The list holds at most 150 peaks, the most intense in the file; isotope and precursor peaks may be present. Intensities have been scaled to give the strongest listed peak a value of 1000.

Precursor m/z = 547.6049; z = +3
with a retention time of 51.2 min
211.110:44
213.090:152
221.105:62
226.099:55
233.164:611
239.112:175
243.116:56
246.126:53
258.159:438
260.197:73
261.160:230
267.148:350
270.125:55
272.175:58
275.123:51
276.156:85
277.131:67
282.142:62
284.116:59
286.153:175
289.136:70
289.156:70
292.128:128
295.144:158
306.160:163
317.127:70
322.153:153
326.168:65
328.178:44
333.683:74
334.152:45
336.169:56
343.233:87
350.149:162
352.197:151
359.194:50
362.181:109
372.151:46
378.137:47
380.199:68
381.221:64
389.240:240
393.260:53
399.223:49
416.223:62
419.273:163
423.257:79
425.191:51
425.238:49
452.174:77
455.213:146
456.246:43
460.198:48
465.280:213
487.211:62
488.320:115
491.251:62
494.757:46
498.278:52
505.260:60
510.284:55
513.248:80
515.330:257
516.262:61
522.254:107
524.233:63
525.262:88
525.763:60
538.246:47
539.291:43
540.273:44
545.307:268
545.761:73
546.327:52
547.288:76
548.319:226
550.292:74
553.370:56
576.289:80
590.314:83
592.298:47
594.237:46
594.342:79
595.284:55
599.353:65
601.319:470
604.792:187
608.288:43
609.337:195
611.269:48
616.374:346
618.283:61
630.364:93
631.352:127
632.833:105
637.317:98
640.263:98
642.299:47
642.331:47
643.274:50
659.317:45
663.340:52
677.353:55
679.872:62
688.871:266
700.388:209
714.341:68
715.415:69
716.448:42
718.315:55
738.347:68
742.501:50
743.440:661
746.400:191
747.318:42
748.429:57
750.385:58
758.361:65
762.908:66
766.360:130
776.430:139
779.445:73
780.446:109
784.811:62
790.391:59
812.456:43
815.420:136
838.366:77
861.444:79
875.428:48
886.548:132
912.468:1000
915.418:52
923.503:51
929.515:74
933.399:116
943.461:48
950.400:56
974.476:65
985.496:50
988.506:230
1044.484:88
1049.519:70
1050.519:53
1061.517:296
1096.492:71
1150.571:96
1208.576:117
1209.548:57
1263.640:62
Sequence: VWFFSNNHWYLK
Match confidence: very likely, 90%
Competing matches: none in contention
PTMs: none
Elemental formula: C83H105N19O17
Calculated monoisotopic mass: 1639.7936 Da
Bond coverage: 8 of 11
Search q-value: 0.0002
Observed mass: 1639.793 Da
Fragment annotation: 260.20 = y2, 423.26 = y3, 609.34 = y4, 746.40 = y5, 974.48 = y7, 1061.52 = y8, 1208.58 = y9, 604.79 = y9^2, 286.15 = b2, 1044.48 = y8-NH3, 522.25 = y8-H2O^2, 258.16 = a2
Another precursor seems to contribute: LFLLTHPDVPDIEK (3+), giving 261.16 = b2, 276.16 = y2, 389.24 = y3, 601.32 = y5, 700.39 = y6, 1049.52 = y9, 1150.57 = y10

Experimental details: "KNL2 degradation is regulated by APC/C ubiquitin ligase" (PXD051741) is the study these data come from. organism=Arabidopsis thaliana. Sample details: extract: IgG bead affinity purification, in-gel tryptic digest. Digestion of the proteins employed trypsin. MS/MS acquired on maXis.